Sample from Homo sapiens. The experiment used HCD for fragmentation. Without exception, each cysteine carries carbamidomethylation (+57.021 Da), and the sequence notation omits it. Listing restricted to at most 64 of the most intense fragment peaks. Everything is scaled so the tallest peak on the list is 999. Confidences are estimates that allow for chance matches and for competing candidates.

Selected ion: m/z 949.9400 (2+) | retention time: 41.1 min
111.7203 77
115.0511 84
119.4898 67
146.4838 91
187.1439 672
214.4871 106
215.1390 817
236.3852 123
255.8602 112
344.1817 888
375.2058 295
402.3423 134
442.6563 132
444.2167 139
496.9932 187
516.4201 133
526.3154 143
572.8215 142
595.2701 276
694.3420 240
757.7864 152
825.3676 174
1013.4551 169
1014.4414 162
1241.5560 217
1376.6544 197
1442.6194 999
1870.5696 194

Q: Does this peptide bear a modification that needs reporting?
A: No modifications to list.

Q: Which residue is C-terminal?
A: Arginine (R).

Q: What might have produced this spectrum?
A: TIEISNNNSTMVMTGMR
Est. probability: 0.99

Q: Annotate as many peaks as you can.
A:
- y5, 595.2701
- y6, 694.3420
- y7, 825.3676
- y9, 1013.4551
- y11, 1241.5560
- y13, 1442.6194
- b2, 215.1390
- b3, 344.1817
- a2, 187.1439

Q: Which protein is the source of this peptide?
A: E3 ubiquitin-protein ligase UBR4 (UBR4, Q5T4S7), residues 2337 to 2353.

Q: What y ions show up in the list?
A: y5, y6, y7, y9, y11 and y13.